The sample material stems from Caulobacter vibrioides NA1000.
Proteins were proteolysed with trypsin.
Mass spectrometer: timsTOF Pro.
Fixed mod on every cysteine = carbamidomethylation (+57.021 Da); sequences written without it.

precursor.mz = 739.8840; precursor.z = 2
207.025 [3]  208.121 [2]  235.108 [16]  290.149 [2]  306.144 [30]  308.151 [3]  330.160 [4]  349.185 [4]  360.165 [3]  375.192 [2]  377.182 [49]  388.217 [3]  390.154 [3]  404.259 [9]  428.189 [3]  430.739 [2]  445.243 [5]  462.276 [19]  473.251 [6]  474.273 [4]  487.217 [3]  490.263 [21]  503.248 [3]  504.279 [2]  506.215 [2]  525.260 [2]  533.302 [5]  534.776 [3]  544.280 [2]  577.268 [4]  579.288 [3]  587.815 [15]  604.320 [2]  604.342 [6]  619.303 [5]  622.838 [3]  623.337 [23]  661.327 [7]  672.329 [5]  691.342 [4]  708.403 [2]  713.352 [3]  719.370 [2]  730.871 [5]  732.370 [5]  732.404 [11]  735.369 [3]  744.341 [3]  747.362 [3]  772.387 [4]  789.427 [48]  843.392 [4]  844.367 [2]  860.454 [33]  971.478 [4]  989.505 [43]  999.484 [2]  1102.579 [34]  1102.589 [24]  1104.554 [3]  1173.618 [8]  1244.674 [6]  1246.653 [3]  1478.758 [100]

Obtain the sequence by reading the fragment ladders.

The 2+ precursor ion, m/z 739.8840, has neutral mass 1477.753 Da.

Reading from the C-terminal end, the y series starts at water plus a proton (19.018):
y? 404.259: +385.241 = a gap, left open
y? 533.302: +129.043 = E
y? 604.342: +71.040 = A
y? 732.404: +128.062 = Q
y? 789.427: +57.023 = G
y? 860.454: +71.027 = A
y? 989.505: +129.051 = E
y? 1102.589: +113.084 = L/I
y? 1173.618: +71.029 = A
y? 1244.674: +71.056 = A
Step from the last y ion to MH+: 234.09 = possibly A + Y, or F + S, or M(+15.99) + S (order not shown)

Stepping through the b ions from the N-terminus, beginning from a proton (1.007):
b2 235.108: +234.101 = possibly A + Y, or F + S, or H + P (order not shown)
b3 306.144: +71.036 = A
b4 377.182: +71.038 = A
b5 490.263: +113.081 = L/I
b6 619.303: +129.040 = E
b? 747.362: +128.059 = possibly Q, or A + G (order not shown)

Sequence with mass gaps: [234.101]AALEAGQAE[385.241]. Any L could be I.

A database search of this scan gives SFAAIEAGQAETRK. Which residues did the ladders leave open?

- SF: calculated 234.100, observed 234.101
- TRK: calculated 385.244, observed 385.241
Total: 1477.753 Da calculated, 1477.753 Da from the precursor.

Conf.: 99%
Fragment matches:
235.108 b2
290.149 int. FAA
306.144 b3
349.185 a4
377.182 b4
404.259 y3
430.739 y8(2+)
490.263 b5
533.302 y4
604.342 y5
619.303 b6
622.838 y12(2+)
672.329 b7-H2O
719.370 a8
730.871 precursor-H2O(2+)
732.404 y6
747.362 b8
772.387 y7-NH3
789.427 y7
860.454 y8
971.478 y9-H2O
989.505 y9
1102.589 y10
1173.618 y11
1244.674 y12
1478.758 precursor